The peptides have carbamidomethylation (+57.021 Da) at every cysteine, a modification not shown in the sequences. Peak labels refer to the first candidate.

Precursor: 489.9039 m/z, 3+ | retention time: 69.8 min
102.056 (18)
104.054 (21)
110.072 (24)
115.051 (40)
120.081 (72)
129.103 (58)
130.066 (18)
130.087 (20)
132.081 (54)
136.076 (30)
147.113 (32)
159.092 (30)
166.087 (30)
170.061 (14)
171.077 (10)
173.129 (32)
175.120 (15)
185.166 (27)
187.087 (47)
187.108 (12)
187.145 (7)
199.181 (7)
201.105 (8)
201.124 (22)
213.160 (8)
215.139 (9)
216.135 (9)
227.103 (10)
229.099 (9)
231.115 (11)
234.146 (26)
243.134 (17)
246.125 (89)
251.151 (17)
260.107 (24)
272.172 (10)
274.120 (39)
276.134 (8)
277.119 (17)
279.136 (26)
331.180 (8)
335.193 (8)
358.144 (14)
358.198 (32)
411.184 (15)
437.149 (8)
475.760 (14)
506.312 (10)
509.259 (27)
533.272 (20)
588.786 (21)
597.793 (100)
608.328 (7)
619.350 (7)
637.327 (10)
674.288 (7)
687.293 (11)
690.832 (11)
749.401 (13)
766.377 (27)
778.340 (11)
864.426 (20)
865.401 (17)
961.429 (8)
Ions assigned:
y1+ +K: 147.113
y2+ +S: 234.146
y3+ +T: 335.193
y5+ +SS: 509.259
y6+ +V: 608.328
y8++ +RW: 475.760
y9++ +D: 533.272
y10++ +E: 597.793
y11++ +W: 690.832
b2+ +SW: 274.120
b5+ +EDR: 674.288
y1-H2O+: 129.103
y1-NH3+: 130.087
y2-H2O+: 216.135
y3-H2O++: 159.092
y10-H2O++: 588.786
a2+: 246.125
imm. E: 102.056
Best match: SWEDRWVSSTSK
Reliability: 99%
PTMs: none | Monoisotopic mass: 1466.6790 Da | Mass error: +7.4 ppm | Matched intensity: 38% | Bond coverage: 10 of 11 | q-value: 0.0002 | Observed mass: 1466.690 Da | Stretches of unproven order: none

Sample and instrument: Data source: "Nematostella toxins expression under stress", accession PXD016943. The sample was prepared from Nematostella vectensis. Enzyme used for proteolysis: trypsin. The spectra come from Q Exactive, and fragmentation was by HCD.